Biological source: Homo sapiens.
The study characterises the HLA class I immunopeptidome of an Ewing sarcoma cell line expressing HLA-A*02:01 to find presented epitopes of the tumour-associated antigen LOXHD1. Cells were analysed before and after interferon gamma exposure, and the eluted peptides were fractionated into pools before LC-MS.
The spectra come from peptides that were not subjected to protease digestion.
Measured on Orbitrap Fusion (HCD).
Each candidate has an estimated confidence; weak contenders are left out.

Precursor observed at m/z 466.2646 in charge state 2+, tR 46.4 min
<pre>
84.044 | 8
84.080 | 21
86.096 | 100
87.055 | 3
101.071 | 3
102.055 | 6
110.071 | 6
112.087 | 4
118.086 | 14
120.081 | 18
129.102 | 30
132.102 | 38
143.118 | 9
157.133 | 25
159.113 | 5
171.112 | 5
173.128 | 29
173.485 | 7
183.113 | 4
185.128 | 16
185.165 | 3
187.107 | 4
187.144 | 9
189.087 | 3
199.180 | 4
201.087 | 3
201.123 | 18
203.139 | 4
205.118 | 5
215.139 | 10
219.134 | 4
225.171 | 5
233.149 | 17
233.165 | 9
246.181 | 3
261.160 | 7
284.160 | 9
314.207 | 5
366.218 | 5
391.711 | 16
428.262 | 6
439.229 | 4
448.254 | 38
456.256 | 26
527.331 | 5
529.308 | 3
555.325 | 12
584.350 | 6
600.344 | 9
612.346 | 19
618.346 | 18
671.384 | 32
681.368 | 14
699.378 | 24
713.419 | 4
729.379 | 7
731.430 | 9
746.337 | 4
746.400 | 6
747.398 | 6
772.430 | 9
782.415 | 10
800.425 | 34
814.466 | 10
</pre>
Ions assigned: y1 +L at 132.102; y2 +T at 233.149; b4 at 456.256; b5 +V at 555.325; b6 +G at 612.346; b7 +S at 699.378; b8 +T at 800.425; y2-H2O at 215.139; b4-NH3 at 439.229; b7-H2O at 681.368; b8-H2O at 782.415; b8-H2O^2 at 391.711; a4 at 428.262; a5 at 527.331; a6 at 584.350; a7 at 671.384; a8 at 772.430; E-H2O immonium at 84.044; L/I immonium at 86.096; E immonium at 102.055; R-NH3 immonium at 112.087
Proposed peptide: RLGEVGSTL - near certain, 99%
Modifications: none | Precursor error: +1.3 ppm | Bonds covered: 5 of 8 | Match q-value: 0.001 | Measured neutral mass: 930.515 Da | Residues the ladder does not order: R1-E4